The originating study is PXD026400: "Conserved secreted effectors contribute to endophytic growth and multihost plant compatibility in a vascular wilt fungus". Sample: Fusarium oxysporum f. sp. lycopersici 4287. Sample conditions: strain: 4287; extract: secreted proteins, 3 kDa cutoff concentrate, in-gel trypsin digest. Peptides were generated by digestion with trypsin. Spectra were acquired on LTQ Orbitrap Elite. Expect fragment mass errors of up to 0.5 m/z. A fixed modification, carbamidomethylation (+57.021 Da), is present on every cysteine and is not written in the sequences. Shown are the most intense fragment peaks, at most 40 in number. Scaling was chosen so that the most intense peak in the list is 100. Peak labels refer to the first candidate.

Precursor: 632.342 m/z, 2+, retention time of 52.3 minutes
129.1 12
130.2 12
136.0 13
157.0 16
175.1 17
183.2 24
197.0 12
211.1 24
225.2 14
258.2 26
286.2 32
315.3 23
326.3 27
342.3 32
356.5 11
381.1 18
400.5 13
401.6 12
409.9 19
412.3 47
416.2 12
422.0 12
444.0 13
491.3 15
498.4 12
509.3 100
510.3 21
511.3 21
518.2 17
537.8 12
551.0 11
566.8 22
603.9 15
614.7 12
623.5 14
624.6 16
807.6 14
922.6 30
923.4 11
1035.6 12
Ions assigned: 509.3 -> y5, 412.3 -> y4, 342.3 -> b3, 922.6 -> y9, 211.1 -> b2-H2O, 315.3 -> y3, 566.8 -> y11²⁺, 510.3 -> y5 M+1, 491.3 -> y5-H2O, 623.5 -> precursor-H2O²⁺, 807.6 -> y8, 130.2 -> y1-NH3, 1035.6 -> y10, 129.1 -> y1-H2O
Peptide: MPLDGQLPPPAK, probability 0.99
Formula: C57H94N14O16S | Monoisotopic mass: 1262.6693 Da | Intensity explained: 47% | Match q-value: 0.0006 | Protein: Malate dehydrogenase (FOXG_04260, A0A0J9UNL5) | Residues: 69-80 | Species: Fusarium oxysporum | Precursor neutral mass: 1262.669 Da